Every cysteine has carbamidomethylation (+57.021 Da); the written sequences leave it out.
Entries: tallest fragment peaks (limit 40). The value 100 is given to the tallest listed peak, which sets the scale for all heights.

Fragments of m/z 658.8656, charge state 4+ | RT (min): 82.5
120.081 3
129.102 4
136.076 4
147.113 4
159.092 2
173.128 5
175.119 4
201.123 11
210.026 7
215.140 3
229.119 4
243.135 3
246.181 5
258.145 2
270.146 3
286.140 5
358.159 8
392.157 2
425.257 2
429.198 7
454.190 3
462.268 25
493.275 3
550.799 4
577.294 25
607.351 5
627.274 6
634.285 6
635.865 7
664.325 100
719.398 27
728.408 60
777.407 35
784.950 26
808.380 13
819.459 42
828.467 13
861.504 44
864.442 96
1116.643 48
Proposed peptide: ELLHSALRPVPGQGLSLSISDSSIR - very strong, 99%
Formula: C114H194N34O37
Precursor error: -0.4 ppm
Intensity explained: 80%
Bonds covered: 14 of 24
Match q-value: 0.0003
Protein: Lipopolysaccharide-binding protein (LBP, P18428)
Cleavage: one end was not made by the enzyme
Order not fixed by the main ion series: E1-L2, L3-H4, S5-V10, Q13-G14, S22-I24
Marked peaks:
| m/z | ion |
|---|---|
| 173.13 | internal LS-CO |
| 175.12 | y1 |
| 201.12 | internal LS |
| 215.14 | a2 |
| 243.14 | b2 |
| 258.15 | internal GLS |
| 462.27 | y4 |
| 493.28 | b4 |
| 577.29 | y5 |
| 607.35 | b11²⁺ |
| 635.87 | b12²⁺ |
| 664.33 | y6 |
| 719.40 | b14-H2O²⁺ |
| 728.41 | b14²⁺ |
| 777.41 | y7 |
| 784.95 | b15²⁺ |
| 819.46 | b16-H2O²⁺ |
| 828.47 | b16²⁺ |
| 864.44 | y8 |
| 1116.64 | b10 |

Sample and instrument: The sample comes from Homo sapiens. Sample details: clinical group: ovarian cancer metastasis; extract: ECM enrichment, urea solubilization, trypsin digest. The protease used was trypsin. The peptides were measured on Q Exactive.